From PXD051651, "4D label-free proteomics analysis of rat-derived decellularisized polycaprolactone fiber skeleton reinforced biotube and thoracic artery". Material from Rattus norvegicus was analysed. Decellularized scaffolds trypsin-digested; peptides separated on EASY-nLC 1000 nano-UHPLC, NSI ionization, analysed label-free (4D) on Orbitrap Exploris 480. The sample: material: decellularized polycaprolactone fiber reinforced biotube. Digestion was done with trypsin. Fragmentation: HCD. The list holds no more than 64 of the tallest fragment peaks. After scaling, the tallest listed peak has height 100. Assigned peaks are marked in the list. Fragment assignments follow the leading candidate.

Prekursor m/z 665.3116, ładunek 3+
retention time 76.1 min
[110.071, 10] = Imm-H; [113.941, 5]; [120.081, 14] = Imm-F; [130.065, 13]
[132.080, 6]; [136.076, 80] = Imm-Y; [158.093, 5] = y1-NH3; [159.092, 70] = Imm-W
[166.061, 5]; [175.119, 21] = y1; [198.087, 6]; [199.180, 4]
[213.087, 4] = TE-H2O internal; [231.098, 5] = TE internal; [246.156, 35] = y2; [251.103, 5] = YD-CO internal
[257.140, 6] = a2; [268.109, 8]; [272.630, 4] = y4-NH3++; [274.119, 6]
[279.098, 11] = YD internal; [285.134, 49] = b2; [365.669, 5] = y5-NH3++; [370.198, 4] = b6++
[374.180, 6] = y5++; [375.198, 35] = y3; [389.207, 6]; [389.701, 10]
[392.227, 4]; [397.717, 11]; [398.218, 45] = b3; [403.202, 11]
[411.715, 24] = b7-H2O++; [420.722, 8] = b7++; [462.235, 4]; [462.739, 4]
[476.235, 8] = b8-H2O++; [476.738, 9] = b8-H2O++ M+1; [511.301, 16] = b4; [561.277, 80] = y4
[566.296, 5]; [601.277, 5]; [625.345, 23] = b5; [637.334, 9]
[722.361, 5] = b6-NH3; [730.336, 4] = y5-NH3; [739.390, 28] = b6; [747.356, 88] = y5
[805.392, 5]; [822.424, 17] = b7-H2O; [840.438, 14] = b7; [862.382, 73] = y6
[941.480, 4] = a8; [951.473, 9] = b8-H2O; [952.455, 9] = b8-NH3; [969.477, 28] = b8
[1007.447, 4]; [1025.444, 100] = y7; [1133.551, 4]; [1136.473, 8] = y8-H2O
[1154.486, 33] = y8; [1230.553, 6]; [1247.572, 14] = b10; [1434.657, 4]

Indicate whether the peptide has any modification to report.
Negative.

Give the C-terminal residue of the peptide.
Arginine, written R.

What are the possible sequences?
FHILNNTEYDWWEAR (prob. 0.99)

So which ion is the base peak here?
That peak, m/z 1025.444, is y7: the last 7 residues (YDWWEAR), charge 1+.

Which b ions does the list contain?
b2, b3, b4, b5, b6, b7, b8 and b10.